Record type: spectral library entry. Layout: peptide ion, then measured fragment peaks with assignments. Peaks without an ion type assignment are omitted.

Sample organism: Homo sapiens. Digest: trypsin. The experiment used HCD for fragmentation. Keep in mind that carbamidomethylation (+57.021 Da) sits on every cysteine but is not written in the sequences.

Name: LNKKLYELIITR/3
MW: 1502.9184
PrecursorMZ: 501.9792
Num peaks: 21
136.08 321 Imm-Y
175.12 337 y1
211.11 73 b2-NH3
228.13 108 b2
259.14 113 y2-NH3
276.17 232 y2
371.24 115 y3-H2O
389.25 999 y3
484.32 78 b4
574.86 97 y9^2+
597.41 71 b5
615.42 516 y5
638.90 137 y10^2+
687.42 64 y11-NH3^2+
695.92 116 y11^2+
744.46 232 y6
889.52 171 b7
907.53 193 y7
1002.60 138 b8
1020.61 231 y8
1148.70 101 y9
Match confidence: 0.99